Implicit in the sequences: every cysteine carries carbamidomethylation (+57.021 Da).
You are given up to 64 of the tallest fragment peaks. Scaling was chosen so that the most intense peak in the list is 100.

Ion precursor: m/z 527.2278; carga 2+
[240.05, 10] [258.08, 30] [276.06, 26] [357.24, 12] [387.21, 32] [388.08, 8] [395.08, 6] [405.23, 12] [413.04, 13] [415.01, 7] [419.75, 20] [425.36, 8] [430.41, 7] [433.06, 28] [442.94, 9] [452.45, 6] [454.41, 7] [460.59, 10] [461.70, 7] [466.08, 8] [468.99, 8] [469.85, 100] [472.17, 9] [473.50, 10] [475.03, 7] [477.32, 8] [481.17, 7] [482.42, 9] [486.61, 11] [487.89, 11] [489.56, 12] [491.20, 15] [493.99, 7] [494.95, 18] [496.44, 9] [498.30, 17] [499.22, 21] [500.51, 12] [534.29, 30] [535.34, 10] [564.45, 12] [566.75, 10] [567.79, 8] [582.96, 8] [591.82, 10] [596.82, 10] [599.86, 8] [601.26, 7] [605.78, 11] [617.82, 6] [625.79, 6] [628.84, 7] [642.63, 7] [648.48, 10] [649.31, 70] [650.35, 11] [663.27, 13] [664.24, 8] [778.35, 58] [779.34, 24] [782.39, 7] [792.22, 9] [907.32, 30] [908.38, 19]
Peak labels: y2+ (276.06), y3-H2O+ (387.21), y3-H2O+ isotope (388.08), y3+ (405.23), y7++ (469.85), b4+ (534.29), b4+ isotope (535.34), b5+ (649.31), b5+ isotope (650.35), b6+ (778.35), b6+ isotope (779.34), y6+ (782.39), b7+ (907.32), b7+ isotope (908.38)
Suggested sequence: DRFDDEEK
Reliability: 99%
Alternative assignments: nothing close
Theoretical neutral mass: 1052.4411 Da | Intensity explained: 45% | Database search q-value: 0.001 | Organism: Schizosaccharomyces pombe | Neutral mass: 1052.441 Da

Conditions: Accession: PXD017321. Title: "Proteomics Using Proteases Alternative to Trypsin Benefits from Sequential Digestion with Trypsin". Source species: Schizosaccharomyces pombe OY26. The measurements used LTQ Orbitrap Elite as the mass spectrometer and CID for fragmentation. Low-resolution MS/MS; allow 0.5 m/z on fragment masses.